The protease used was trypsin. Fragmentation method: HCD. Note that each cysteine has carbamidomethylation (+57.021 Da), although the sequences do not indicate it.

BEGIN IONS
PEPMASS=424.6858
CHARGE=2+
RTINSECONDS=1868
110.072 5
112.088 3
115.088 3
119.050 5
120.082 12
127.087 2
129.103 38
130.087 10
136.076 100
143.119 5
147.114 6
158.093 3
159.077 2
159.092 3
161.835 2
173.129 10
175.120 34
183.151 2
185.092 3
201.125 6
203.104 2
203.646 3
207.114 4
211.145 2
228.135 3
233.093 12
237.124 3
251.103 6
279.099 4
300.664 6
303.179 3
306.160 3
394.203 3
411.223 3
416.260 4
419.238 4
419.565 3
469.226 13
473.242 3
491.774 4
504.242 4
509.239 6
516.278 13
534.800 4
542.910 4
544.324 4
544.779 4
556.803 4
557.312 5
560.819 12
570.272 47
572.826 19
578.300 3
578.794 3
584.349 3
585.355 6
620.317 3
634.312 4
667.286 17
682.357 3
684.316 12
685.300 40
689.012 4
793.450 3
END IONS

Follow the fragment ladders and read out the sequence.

A precursor at m/z 424.6858 with charge 2+ means a neutral mass of 847.357 Da.

With water plus a proton (19.018) as the starting point, the y ladder from the C-terminus reads:
y1 175.120: +156.102 = R
y2 306.160: +131.040 = M
y3 469.226: +163.066 = Y
y4 570.272: +101.046 = T
y5 685.300: +115.028 = a gap consistent with D
Remainder from the last y ion to MH+: 163.06 = Y

These singly charged ions give only part of the sequence: Y(115.028 Da)TYMR.

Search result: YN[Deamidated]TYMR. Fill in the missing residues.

115.028: N[Deamidated], 115.027 by calculation
Peptide mass: 847.353 Da (calculated).

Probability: 99%
Fragment ions:
m/z 136.076: Imm-Y
m/z 570.272: y(4)+
m/z 685.300: y(5)+
m/z 175.120: y(1)+
m/z 667.286: y(5)-H2O+
m/z 469.226: y(3)+
m/z 251.103: a(2)+
m/z 279.099: b(2)+
m/z 158.093: y(1)-NH3+
m/z 306.160: y(2)+
m/z 112.088: Imm-R-NH3